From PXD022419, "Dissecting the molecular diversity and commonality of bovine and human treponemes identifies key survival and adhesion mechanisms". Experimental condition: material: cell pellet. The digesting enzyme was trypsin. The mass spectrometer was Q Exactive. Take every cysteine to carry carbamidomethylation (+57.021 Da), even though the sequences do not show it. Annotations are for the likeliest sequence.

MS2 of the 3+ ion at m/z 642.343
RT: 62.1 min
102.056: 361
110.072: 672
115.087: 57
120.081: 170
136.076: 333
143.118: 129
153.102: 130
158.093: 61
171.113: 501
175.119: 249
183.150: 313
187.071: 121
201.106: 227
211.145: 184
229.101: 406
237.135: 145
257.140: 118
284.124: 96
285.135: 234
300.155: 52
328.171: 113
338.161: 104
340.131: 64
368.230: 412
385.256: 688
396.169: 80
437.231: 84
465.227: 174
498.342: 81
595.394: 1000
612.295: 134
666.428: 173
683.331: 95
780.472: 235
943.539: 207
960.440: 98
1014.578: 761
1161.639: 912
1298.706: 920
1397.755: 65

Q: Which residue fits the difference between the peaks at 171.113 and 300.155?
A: A residue mass of 129.043, that of glutamate (E), matches the observed gap of 129.042.

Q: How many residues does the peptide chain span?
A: 17 residues long.

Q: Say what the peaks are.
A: 175.119 (y(1) +R) | 385.256 (y(3) +PL) | 498.342 (y(4) +I) | 595.394 (y(5) +P) | 666.428 (y(6) +A) | 780.472 (y(7) +N) | 943.539 (y(8) +Y) | 1014.578 (y(9) +A) | 1161.639 (y(10) +F) | 1298.706 (y(11) +H) | 1397.755 (y(12) +V) | 171.113 (b(2) +IG) | 300.155 (b(3) +E) | 158.093 (y(1)-NH3) | 368.230 (y(3)-NH3) | 153.102 (b(2)-H2O) | 143.118 (a(2)) | 183.150 (internal-PI-CO) | 187.071 (internal-GE) | 201.106 (internal-PM-CO) | 211.145 (internal-PI) | 229.101 (internal-PM) | 237.135 (internal-VH) | 257.140 (internal-HF-CO) | 284.124 (internal-GEP) | 285.135 (internal-HF) | 328.171 (internal-PMV) | 465.227 (internal-PMVH) | 612.295 (internal-PMVHF) | 683.331 (internal-PMVHFA) | 102.056 (immonium E) | 110.072 (immonium H) | 120.081 (immonium F) | 136.076 (immonium Y)

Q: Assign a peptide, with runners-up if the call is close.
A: IGEPMVHFAYNAPIPLR
Est. probability: 0.99
Other contenders: none found